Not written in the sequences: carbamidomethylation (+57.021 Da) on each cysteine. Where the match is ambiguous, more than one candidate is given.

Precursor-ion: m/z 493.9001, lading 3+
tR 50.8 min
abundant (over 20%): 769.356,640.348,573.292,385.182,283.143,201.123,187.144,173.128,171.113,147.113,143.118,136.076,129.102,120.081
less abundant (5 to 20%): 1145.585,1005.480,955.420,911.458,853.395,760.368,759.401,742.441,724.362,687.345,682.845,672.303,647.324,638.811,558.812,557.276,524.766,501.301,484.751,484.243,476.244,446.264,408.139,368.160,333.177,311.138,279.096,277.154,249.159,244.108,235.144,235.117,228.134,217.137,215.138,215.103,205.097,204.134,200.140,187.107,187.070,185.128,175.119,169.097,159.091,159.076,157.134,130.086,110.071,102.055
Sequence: TLYFGEPDSTGHR
Est. probability: 95%
Also possible: none
Chemical formula: C65H94N18O22; Matched intensity: 31%; Source protein: Ectonucleotide pyrophosphatase/phosphodiesterase family member 7 (ENPP7, Q6UWV6); Taxon: Homo sapiens; Cleavage: one end was not made by the enzyme
Marked peaks: y1 175.119; y5 557.276; y6 672.303; y7 769.356; y7++ 385.182; y9 955.420; b2 215.138; a2 187.144; int(YFG) 368.160; E immonium 102.055; H immonium 110.071; F immonium 120.081; Y immonium 136.076

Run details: Peptides were generated by digestion with trypsin.